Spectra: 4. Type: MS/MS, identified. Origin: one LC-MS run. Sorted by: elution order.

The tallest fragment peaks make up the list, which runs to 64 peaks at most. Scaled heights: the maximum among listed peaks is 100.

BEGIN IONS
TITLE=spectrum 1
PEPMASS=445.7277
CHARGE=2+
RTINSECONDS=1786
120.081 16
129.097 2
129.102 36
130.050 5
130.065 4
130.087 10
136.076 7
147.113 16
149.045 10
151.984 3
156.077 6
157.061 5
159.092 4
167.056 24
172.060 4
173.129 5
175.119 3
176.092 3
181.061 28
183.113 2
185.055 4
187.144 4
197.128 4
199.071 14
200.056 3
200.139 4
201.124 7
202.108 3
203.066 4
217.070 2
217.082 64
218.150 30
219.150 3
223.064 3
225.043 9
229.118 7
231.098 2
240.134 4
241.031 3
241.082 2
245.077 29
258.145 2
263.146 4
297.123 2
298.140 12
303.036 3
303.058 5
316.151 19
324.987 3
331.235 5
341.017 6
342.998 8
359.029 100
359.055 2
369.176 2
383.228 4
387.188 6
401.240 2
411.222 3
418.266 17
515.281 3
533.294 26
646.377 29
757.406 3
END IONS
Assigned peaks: 129.102 -> y1-H2O+, 130.087 -> y1-NH3+, 147.113 -> y1+, 200.139 -> y2-H2O+, 201.124 -> y2-NH3+, 217.082 -> a2+, 218.150 -> y2+, 245.077 -> b2+, 258.145 -> y5-H2O++, 298.140 -> internal-LDS-H2O, 316.151 -> internal-LDS, 331.235 -> y3+, 387.188 -> internal-DSIA, 401.240 -> y4-NH3+, 418.266 -> y4+, 515.281 -> y5-H2O+, 533.294 -> y5+, 646.377 -> y6+, 757.406 -> y7-H2O+
Ranked matches:
1. DELDSIAK: 99%

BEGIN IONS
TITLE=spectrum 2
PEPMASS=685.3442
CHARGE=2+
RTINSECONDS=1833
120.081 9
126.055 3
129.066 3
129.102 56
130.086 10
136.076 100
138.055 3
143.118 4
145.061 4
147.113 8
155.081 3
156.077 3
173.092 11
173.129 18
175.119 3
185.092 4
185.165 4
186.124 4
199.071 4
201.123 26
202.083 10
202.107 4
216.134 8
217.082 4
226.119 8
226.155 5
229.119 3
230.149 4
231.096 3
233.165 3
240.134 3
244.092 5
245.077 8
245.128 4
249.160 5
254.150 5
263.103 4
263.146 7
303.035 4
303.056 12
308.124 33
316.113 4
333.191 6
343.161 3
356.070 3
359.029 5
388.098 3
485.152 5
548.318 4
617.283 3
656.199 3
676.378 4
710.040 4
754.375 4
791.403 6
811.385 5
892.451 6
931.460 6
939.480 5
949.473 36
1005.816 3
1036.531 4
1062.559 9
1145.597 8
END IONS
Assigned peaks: 129.102 -> y1-H2O+, 130.086 -> y1-NH3+, 136.076 -> imm Y, 145.061 -> b2+, 147.113 -> y1+, 199.071 -> internal-TD-H2O, 216.134 -> internal-SK, 217.082 -> internal-TD, 244.092 -> internal-DQ, 308.124 -> b3+, 333.191 -> y2+, 548.318 -> y4+, 676.378 -> y5+, 791.403 -> y6+, 892.451 -> y7+, 931.460 -> y8-H2O+, 949.473 -> y8+, 1062.559 -> y9+
Ranked matches:
1. SGYLGTDQSKWK: 99%

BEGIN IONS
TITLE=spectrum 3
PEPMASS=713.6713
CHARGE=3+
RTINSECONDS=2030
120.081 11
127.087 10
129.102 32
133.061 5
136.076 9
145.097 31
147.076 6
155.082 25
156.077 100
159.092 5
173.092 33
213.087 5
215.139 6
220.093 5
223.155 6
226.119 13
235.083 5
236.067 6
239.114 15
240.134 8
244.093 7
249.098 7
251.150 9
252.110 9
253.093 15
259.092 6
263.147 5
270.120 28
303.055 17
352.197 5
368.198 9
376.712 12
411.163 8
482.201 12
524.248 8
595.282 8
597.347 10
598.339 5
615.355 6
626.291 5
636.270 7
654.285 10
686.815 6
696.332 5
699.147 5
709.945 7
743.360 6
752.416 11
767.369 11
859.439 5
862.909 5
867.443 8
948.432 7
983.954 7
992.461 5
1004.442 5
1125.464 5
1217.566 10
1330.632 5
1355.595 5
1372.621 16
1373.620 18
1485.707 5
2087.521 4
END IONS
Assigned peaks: 120.081 -> imm F, 145.097 -> a2+, 155.082 -> b2-H2O+, 156.077 -> y1+, 173.092 -> b2+, 223.155 -> internal-HL-CO, 226.119 -> b3-H2O+, 239.114 -> internal-TH, 244.093 -> internal-AGD, 251.150 -> internal-HL, 252.110 -> y2-H2O+, 253.093 -> y2-NH3+, 270.120 -> y2+, 352.197 -> internal-THL, 368.198 -> y6-NH3++, 376.712 -> y6++, 411.163 -> internal-GDTH, 626.291 -> a7+, 636.270 -> b7-H2O+, 654.285 -> b7+, 686.815 -> y12++, 743.360 -> y13++, 752.416 -> y6+, 767.369 -> b8+, 867.443 -> y7+, 948.432 -> y17++, 983.954 -> y18++, 992.461 -> b19++, 1355.595 -> y12-NH3+, 1372.621 -> y12+, 1373.620 -> y12+ isotope, 1485.707 -> y13+
Ranked matches:
1. ATAGDTHLGGEDFDNRLVNH: 90%

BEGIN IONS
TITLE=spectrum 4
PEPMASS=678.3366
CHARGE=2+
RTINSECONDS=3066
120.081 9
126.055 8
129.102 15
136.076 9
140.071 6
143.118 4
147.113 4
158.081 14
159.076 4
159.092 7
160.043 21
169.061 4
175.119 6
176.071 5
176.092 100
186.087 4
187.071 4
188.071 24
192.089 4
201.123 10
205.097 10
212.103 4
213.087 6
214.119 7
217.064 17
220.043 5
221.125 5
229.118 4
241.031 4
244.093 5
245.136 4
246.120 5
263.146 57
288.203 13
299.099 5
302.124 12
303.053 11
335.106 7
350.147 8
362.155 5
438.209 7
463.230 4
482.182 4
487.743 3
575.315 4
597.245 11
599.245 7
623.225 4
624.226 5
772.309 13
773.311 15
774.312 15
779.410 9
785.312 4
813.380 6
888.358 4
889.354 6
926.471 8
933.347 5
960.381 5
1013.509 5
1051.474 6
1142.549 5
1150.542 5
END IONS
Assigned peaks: 120.081 -> imm F, 175.119 -> y1+, 214.119 -> b2+, 288.203 -> y2+, 575.315 -> y5+, 779.410 -> y7+, 926.471 -> y8+, 1013.509 -> y9+, 1142.549 -> y10+
Ranked matches:
1. VNESFGFTADLR: 90%

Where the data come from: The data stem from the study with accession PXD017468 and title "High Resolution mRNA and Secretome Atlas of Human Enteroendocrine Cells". The sample under study is from Homo sapiens. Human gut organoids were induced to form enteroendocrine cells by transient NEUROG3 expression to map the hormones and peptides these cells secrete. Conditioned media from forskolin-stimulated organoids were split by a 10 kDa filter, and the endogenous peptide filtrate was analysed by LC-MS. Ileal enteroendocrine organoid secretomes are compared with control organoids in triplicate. The protein sample was treated with trypsin for digestion. Mass spectrometer: Q Exactive HF. Fragmentation method: HCD.